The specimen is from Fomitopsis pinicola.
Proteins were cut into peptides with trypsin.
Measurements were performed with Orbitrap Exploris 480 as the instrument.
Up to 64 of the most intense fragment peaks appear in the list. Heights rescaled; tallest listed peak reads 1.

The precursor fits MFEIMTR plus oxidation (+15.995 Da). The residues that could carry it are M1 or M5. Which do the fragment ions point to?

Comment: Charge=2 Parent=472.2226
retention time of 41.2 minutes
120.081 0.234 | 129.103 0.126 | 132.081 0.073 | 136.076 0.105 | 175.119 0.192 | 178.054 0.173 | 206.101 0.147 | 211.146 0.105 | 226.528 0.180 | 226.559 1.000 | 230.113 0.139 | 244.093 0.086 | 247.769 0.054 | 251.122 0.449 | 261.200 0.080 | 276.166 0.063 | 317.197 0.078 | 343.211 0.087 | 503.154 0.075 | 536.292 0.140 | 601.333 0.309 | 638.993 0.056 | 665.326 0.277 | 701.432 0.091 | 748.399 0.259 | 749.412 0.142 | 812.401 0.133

The position is M5, as in MFEIM[Oxidation]TR. M5 fits y4 at 536.292, y5 at 665.326 and y6 at 812.401; the alternative, M1, fails to.

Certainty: firm, 99%
Ion assignments: imm F at 120.081, y1 at 175.119, a2 at 251.122, y2 at 276.166, y4 at 536.292, y5-CH4SO at 601.333, y5 at 665.326, y6-CH4SO at 748.399, y6 at 812.401